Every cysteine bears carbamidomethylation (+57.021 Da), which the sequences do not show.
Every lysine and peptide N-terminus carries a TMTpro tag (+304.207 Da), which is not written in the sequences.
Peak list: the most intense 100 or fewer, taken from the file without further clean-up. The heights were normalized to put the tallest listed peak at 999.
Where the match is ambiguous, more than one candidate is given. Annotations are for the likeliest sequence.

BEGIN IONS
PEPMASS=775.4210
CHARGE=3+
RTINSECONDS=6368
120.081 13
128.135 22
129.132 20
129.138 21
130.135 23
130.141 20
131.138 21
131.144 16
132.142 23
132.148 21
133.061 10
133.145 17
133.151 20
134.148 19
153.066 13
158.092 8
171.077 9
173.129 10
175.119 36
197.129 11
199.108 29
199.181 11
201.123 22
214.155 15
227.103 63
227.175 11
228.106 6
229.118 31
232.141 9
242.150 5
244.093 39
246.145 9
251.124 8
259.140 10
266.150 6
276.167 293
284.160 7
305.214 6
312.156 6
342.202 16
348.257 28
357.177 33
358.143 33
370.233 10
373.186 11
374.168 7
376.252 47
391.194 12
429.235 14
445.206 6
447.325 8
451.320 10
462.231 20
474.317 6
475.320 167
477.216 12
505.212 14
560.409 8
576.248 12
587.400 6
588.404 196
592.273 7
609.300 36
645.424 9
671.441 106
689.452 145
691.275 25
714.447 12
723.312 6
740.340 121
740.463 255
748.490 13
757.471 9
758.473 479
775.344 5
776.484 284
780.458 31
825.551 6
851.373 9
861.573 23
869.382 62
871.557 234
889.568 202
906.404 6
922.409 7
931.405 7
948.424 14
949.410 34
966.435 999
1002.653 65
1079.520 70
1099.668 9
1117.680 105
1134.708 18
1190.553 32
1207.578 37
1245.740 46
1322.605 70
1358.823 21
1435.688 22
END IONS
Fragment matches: 175.119 y1 | 276.167 y2 | 391.194 y3 | 462.231 y4 | 609.300 y5 | 740.340 y6 | 869.382 y7 | 966.435 y8 | 1079.520 y9 | 1207.578 y10 | 1322.605 y11 | 1435.688 y12 | 376.252 b1 | 475.320 b2 | 588.404 b3 | 689.452 b4 | 889.568 b6 | 1002.653 b7 | 1117.680 b8 | 1245.740 b9 | 1358.823 b10 | 158.092 y1-NH3 | 259.140 y2-NH3 | 373.186 y3-H2O | 374.168 y3-NH3 | 445.206 y4-NH3 | 592.273 y5-NH3 | 723.312 y6-NH3 | 851.373 y7-H2O | 948.424 y8-H2O | 949.410 y8-NH3 | 1190.553 y10-NH3 | 671.441 b4-H2O | 758.473 b5-H2O | 871.557 b6-H2O | 1099.668 b8-H2O | 348.257 a1 | 447.325 a2 | 560.409 a3 | 861.573 a6 | 173.129 internal SL-CO | 199.108 internal PE-CO | 199.181 internal LL-CO | 201.123 internal SL | 214.155 internal QI-CO | 227.103 internal PE | 227.175 internal LL | 229.118 internal LD | 242.150 internal QI | 244.093 internal DQ | 342.202 internal LLD | 357.177 internal LDQ | 358.143 internal PEM | 429.235 internal SLLD | 505.212 internal PEMF | 576.248 internal PEMFA | 691.275 internal PEMFAD | 120.081 immonium F | 305.214 intact tag | 128.135 reporter ion | 129.132 reporter ion | 129.138 reporter ion | 130.135 reporter ion | 130.141 reporter ion | 131.138 reporter ion | 131.144 reporter ion | 132.142 reporter ion | 132.148 reporter ion | 133.145 reporter ion | 133.151 reporter ion | 134.148 reporter ion | 228.106 internal PE iso1
Candidate: AVITSLLDQIPEMFADTR
Confidence: 99%
Also possible: -
Modifications: only the fixed ones; Molecular formula: C97[13C]7H171N23[15N]2O32S; Calculated monoisotopic mass: 2323.2418 Da; Mass error: -0.3 ppm; Intensity explained: 85%; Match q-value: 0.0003; Source protein: SEC24 homolog C, COPII coat complex component (Sec24c, A0A0G2K626); Stretches of unproven order: S5-L6

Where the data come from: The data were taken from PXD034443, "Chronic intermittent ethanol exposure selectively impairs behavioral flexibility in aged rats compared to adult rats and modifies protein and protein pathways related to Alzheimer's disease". Material from Rattus norvegicus was analysed. Recorded for this sample: material: hippocampus; time: aged (70 weeks old at start); tmt mix: ethanol gavage and water gavage rats; fraction: 15. The proteins had been digested by trypsin. Data were collected on Q Exactive HF.